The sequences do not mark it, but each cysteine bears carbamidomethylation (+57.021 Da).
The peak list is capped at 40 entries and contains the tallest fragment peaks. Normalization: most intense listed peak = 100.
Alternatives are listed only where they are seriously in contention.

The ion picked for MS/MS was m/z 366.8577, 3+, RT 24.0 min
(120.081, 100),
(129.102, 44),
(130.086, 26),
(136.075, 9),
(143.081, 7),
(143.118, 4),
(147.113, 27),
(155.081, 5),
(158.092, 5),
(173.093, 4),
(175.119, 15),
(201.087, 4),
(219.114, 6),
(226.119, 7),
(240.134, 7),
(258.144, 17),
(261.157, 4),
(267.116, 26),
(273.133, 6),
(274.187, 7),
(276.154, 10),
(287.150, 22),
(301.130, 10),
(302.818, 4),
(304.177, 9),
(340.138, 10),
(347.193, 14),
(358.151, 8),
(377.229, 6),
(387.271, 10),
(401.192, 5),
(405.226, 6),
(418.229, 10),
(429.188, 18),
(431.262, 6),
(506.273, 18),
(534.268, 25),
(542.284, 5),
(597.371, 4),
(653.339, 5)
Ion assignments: {"y1": 147.113, "y2": 276.154, "y3": 347.193, "y4": 418.229, "b2": 304.177, "b3": 405.226, "b4": 534.268, "y1-H2O": 129.102, "y1-NH3": 130.086, "y2-H2O": 258.144, "b2-NH3": 287.150, "a3": 377.229, "a4": 506.273, "int AA": 143.081, "int AE-CO": 173.093, "int AE": 201.087, "int FA": 219.114, "imm F": 120.081}
Top hit: FRTEFAAEK, 99%
Precursor mass error: +0.6 ppm; Explained intensity: 66%; Taxon: Proteus mirabilis; Order not shown by the fragments: F1-R2

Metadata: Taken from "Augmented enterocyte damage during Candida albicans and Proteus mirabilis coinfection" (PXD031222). Species listed for the study: Candida albicans and Proteus mirabilis HI4320. Sample conditions: strain: HI4320; medium: KBM cell culture medium; treatment: none (unconditioned medium); time: 5 h. The peptides come from proteins digested with trypsin. Tandem mass spectra were obtained on Q Exactive HF.